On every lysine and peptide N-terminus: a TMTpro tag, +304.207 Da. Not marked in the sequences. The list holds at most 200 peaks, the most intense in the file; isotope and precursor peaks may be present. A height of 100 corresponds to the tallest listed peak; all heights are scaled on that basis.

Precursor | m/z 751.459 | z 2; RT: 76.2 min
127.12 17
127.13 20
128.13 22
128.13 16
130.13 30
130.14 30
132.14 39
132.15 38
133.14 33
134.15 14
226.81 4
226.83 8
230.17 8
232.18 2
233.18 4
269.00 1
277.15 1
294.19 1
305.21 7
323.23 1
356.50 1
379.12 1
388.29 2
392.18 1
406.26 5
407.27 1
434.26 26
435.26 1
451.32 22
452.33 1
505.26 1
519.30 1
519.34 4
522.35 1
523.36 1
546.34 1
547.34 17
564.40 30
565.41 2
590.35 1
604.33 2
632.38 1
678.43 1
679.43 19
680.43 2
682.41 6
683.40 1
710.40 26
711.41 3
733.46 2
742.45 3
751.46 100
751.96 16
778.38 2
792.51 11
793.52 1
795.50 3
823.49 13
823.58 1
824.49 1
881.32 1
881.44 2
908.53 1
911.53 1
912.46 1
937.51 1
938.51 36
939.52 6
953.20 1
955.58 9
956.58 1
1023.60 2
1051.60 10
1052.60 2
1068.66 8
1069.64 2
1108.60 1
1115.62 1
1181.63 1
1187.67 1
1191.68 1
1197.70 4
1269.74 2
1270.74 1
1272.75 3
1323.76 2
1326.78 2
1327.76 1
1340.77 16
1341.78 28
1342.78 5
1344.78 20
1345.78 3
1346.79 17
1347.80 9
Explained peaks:
- reporter ion, 127.12
- reporter ion, 127.13
- reporter ion, 128.13
- reporter ion, 128.13
- reporter ion, 130.13
- reporter ion, 130.14
- reporter ion, 132.14
- reporter ion, 132.15
- reporter ion, 133.14
- reporter ion, 134.15
- internal LY, 277.15
- cleaved tag, 305.21
- internal YID, 392.18
- a1, 406.26
- b1, 434.26
- b1 iso1, 435.26
- y1, 451.32
- y1 iso1, 452.33
- internal LYID, 505.26
- a2, 519.34
- b2, 547.34
- y2, 564.40
- y2 iso1, 565.41
- y3, 679.43
- y3 iso1, 680.43
- a3, 682.41
- b3, 710.40
- b3 iso1, 711.41
- parent-H2O++, 742.45
- parent++, 751.46
- parent++ iso1, 751.96
- y4, 792.51
- y4 iso1, 793.52
- b4, 823.49
- b4 iso1, 824.49
- b5, 938.51
- b5 iso1, 939.52
- y5, 955.58
- y5 iso1, 956.58
- a6, 1023.60
- b6, 1051.60
- b6 iso1, 1052.60
- y6, 1068.66
Leading candidate: ELYIDIK
How sure: 99%
Other contenders: -
Modified residues: only the fixed ones
Molecular formula: C58[13C]14H118N10[15N]4O19
Calculated monoisotopic mass: 1500.9049 Da
Matched intensity: 79%
Bond coverage: 6 of 6
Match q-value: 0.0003
Protein: Soluble lytic murein transglycosylase (Bd1285, Q6MNH0)
Residues: 155-161
Taxon: Bdellovibrio bacteriovorus
Order taken from the database: none

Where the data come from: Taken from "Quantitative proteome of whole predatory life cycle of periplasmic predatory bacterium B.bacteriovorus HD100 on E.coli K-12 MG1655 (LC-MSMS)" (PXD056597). Species of origin: Bdellovibrio bacteriovorus HD100. The sample: strain: HD100 and K-12 MG1655; material: cell pellet; genotype: wild type; medium: Ca/HEPES buffer. Digestion protease: trypsin. Instrument = Orbitrap Fusion Lumos.